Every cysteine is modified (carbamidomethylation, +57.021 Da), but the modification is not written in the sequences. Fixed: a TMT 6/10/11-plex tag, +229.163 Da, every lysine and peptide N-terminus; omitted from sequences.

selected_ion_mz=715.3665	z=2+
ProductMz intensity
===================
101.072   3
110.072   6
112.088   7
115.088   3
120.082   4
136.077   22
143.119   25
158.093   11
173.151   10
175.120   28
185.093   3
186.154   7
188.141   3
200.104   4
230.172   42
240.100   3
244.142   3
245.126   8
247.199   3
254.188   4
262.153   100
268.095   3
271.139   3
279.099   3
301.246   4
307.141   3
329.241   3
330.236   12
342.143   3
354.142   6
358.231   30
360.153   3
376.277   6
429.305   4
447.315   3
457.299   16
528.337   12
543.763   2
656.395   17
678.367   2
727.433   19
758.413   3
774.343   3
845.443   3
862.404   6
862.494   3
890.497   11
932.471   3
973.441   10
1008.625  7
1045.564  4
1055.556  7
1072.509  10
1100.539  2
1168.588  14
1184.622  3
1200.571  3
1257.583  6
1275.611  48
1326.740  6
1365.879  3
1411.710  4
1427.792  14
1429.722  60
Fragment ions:
| m/z | ion |
|---|---|
| 175.12 | y1 |
| 262.15 | y2 |
| 774.34 | y6 |
| 973.44 | y8 |
| 1072.51 | y9 |
| 358.23 | b1 |
| 457.30 | b2 |
| 528.34 | b3 |
| 656.40 | b4 |
| 727.43 | b5 |
| 890.50 | b6 |
| 1168.59 | b8 |
| 158.09 | y1-NH3 |
| 244.14 | y2-H2O |
| 245.13 | y2-NH3 |
| 360.15 | y3-NH3 |
| 330.24 | a1 |
| 429.31 | a2 |
| 200.10 | internal-AQ |
| 271.14 | internal-AQA |
| 279.10 | internal-YD |
| 101.07 | Q immonium |
| 112.09 | R-NH3 immonium |
| 136.08 | Y immonium |
| 230.17 | intact tag |
Likeliest peptide: QVAQAYYDSR
Confidence in the match: 99%
Share of listed intensity explained: 57%; Bonds covered: 8 of 9; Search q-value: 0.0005; Protein's organism: Cupriavidus necator; Measured neutral mass: 1428.718 Da

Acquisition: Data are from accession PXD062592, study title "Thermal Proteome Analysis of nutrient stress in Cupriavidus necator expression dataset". Origin (species): Cupriavidus necator H16. Experimental condition: strain: H16; material: cells. The proteins underwent trypsin digestion. Source instrument: Q Exactive. Note that fragments of known charge are reported as if singly charged.